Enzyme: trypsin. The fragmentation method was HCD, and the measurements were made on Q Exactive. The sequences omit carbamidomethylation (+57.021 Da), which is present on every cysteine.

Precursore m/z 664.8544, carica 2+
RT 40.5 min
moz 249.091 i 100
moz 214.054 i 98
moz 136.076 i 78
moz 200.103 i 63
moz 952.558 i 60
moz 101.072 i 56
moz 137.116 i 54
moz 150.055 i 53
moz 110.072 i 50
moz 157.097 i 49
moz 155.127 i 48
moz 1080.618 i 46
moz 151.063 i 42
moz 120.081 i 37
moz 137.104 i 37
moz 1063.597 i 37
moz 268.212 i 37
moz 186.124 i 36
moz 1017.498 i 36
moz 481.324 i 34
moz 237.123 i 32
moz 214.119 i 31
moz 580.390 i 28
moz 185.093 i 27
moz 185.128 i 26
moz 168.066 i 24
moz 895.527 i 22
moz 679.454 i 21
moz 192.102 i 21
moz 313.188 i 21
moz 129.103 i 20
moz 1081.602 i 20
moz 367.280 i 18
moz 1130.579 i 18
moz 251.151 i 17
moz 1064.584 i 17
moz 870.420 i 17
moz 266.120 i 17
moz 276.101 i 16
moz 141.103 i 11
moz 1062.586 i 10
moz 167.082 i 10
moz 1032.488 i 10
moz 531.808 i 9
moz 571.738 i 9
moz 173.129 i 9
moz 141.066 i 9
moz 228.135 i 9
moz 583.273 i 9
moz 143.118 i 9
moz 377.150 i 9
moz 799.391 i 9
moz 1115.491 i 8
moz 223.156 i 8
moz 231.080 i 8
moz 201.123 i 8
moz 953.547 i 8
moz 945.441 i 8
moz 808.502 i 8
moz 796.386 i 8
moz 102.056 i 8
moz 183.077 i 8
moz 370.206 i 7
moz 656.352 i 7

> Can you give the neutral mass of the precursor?
1327.694 Da, found by subtracting 1.00728 from the m/z and multiplying the difference by 2.

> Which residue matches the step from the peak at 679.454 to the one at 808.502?
The step is 129.048; glutamate (E) has residue mass 129.043 and matches it.

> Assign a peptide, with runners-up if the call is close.
1) TM[Oxidation]QGSEVVNVLK[Label:13C(6)15N(2)] 0.99

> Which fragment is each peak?
imm Q at 101.07, imm E at 102.06, y1-H2O at 137.12, y1 at 155.13, b2-CH4SO at 185.09, b2-H2O at 231.08, b2 at 249.09, y2 at 268.21, internal VVN at 313.19, y3 at 367.28, b3 at 377.15, y4 at 481.32, y10-H2O^2 at 531.81, y5 at 580.39, y6 at 679.45, y7 at 808.50, y9 at 952.56, y10-NH3 at 1063.60, y10 at 1080.62

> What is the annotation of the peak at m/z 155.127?
The ion at m/z 155.127 is y1, corresponding to the last residue (K), charge 1+.